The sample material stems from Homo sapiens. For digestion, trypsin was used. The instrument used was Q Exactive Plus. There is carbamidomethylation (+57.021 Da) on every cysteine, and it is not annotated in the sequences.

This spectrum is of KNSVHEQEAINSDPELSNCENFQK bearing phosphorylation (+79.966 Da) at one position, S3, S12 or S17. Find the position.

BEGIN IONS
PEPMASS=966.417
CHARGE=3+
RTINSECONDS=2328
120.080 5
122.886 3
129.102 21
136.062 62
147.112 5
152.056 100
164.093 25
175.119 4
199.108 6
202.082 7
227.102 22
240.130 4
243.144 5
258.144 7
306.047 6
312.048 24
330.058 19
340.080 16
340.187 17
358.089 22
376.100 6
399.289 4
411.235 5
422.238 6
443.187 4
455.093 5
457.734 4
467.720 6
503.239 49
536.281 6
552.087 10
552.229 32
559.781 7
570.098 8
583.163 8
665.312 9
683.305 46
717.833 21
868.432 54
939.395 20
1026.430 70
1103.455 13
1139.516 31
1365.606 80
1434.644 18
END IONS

Fits S3, not S12: b9++ at 552.229 and b9 at 1103.455. Ion evidence (y11++ at 683.305, y8 at 1026.430 and y11 at 1365.606) fits S3, not S17. The answer is S3, corresponding to KNS[+79.9663]VHEQEAINSDPELSNCENFQK.

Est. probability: 99%
Peaks accounted for:
120.080,immonium F
129.102,y1-H2O
147.112,y1
199.108,int. PE-CO
202.082,int. NS
227.102,int. PE
243.144,b2
258.144,y2-NH3
340.187,int. PEL
411.235,b4-H3PO4
422.238,y3
443.187,b7-H2O++
467.720,b8-H3PO4++
503.239,b9-H3PO4++
536.281,y4
552.229,b9++
559.781,b10-H3PO4++
665.312,y5
683.305,y11++
717.833,b13-H3PO4++
939.395,y7
1026.430,y8
1103.455,b9
1139.516,y9
1365.606,y11
1434.644,b13-H3PO4